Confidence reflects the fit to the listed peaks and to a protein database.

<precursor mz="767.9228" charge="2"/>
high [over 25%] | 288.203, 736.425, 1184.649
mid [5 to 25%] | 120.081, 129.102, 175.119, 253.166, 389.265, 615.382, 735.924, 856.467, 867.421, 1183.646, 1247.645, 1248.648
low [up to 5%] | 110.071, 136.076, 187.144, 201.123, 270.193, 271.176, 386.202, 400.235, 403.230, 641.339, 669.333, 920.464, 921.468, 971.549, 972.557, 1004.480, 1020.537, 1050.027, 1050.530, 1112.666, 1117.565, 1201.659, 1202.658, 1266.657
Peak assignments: 120.081: imm F, 175.119: y1, 253.166: b2-NH3, 270.193: b2, 271.176: y2-NH3, 288.203: y2, 386.202: y3-NH3, 389.265: a3, 400.235: b3-NH3, 403.230: y3, 615.382: y5, 735.924: precursor-CH4SO²⁺, 856.467: b7-CH4SO, 920.464: b7, 971.549: y8, 972.557: y8+i, 1183.646: b10-CH4SO, 1201.659: y10-CH4SO, 1202.658: y10-CH4SO+i, 1247.645: b10
Sequences that fit: {"IRFM(ox)LQDVIDLR": "weak", "IRFM(ox)LQDVLDLR": "weak"}
Neutral mass: 1533.831 Da

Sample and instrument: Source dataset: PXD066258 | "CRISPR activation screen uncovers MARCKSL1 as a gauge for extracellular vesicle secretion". Taxon: Homo sapiens. Peptides were produced with trypsin as the protease. Fragmentation = HCD.